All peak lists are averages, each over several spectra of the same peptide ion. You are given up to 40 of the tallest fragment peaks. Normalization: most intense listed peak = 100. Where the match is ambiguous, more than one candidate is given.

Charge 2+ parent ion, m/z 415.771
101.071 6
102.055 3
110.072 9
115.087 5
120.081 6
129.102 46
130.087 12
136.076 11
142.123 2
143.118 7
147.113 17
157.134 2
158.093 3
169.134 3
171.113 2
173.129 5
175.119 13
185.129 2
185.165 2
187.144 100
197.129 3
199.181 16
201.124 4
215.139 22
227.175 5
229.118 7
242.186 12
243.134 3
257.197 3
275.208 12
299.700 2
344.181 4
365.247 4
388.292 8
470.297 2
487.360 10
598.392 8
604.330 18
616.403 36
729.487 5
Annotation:
147.113 → y1 +K
275.208 → y2 +K
388.292 → y3 +L
487.360 → y4 +V
616.403 → y5 +E
729.487 → y6 +L
365.247 → y6²⁺
215.139 → b2 +TL
344.181 → b3 +E
129.102 → y1-H2O
130.087 → y1-NH3
257.197 → y2-H2O
598.392 → y5-H2O
299.700 → y5-H2O²⁺
197.129 → b2-H2O
187.144 → a2
201.124 → internal EV-CO
229.118 → internal EV
242.186 → internal LK
243.134 → internal LE
470.297 → internal EVLK
102.055 → imm(E)
Candidate: TLEVLKK
ID confidence: leaning
Alternatives: TIEVIKK (doubtful)
Mass alone cannot separate the I and L versions.

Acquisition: Organism(s): Escherichia coli. Ions fragmented via HCD.